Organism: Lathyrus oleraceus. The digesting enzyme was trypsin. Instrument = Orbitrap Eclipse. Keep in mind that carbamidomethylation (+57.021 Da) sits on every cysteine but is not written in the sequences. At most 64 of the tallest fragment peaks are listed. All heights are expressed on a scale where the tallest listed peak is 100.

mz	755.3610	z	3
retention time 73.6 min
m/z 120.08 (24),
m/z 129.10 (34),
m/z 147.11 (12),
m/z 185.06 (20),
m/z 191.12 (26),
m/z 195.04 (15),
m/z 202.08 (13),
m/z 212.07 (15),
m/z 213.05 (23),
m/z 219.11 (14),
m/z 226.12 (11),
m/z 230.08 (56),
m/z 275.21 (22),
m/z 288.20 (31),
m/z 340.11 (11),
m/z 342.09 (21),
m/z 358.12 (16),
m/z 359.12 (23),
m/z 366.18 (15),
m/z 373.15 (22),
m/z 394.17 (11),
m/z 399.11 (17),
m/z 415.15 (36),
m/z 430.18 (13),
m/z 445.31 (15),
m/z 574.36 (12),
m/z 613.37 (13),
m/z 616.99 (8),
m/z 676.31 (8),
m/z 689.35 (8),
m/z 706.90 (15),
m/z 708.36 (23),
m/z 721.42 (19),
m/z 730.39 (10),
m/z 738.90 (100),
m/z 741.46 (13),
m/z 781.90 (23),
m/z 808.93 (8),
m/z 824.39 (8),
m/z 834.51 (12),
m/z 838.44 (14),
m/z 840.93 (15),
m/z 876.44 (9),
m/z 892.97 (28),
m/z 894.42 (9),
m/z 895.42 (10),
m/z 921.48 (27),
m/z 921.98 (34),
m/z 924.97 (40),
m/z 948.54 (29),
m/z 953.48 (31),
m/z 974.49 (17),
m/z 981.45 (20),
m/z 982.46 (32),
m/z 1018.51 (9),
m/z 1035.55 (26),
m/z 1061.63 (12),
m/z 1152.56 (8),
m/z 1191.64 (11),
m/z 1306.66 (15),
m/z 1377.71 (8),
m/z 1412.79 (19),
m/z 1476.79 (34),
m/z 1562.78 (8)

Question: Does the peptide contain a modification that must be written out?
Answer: Yes, this peptide carries oxidation on M8 and oxidation on M12.

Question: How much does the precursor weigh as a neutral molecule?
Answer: 2263.061 Da, calculated as (m/z − 1.00728) × 3.

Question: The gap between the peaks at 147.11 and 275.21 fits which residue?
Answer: The spacing of 128.10 matches lysine (K), whose residue mass is 128.09.

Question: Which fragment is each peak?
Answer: [(120.08, "imm(F)"), (129.10, "y1-H2O"), (147.11, "y1"), (202.08, "a2"), (212.07, "b2-H2O"), (213.05, "b2-NH3"), (226.12, "internal-GPA"), (230.08, "b2"), (275.21, "y2"), (342.09, "b3-NH3"), (359.12, "b3"), (373.15, "internal-PAGM(ox)"), (399.11, "b4-NH3"), (445.31, "y4"), (574.36, "y5"), (706.90, "y13-CH4SO(2+)"), (721.42, "y6"), (730.39, "y13-NH3(2+)"), (738.90, "y13(2+)"), (808.93, "y15-CH4SO(2+)"), (834.51, "y7"), (840.93, "y15(2+)"), (876.44, "y16(2+)"), (892.97, "y17-CH4SO(2+)"), (921.48, "y18-CH4SO(2+)"), (921.98, "y18-CH4SO(2+)+i"), (924.97, "y17(2+)"), (948.54, "y8"), (953.48, "y18(2+)"), (1061.63, "y9"), (1191.64, "y10-NH3"), (1412.79, "y13-CH4SO"), (1476.79, "y13")]

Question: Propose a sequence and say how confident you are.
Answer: DNEGPAGM(ox)PGNM(ox)LNLFEAVKK - secure, 99%

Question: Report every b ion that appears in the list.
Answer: b2 and b3.

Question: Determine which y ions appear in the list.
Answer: y1, y2, y4, y5, y6, y7, y8, y9, y13, y15, y16, y17 and y18.

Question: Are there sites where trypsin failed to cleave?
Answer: Missed after K20; count 1.

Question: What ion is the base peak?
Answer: For m/z 738.90, the assignment is y13(2+): the last 13 residues (PGNMLNLFEAVKK), charge 2+.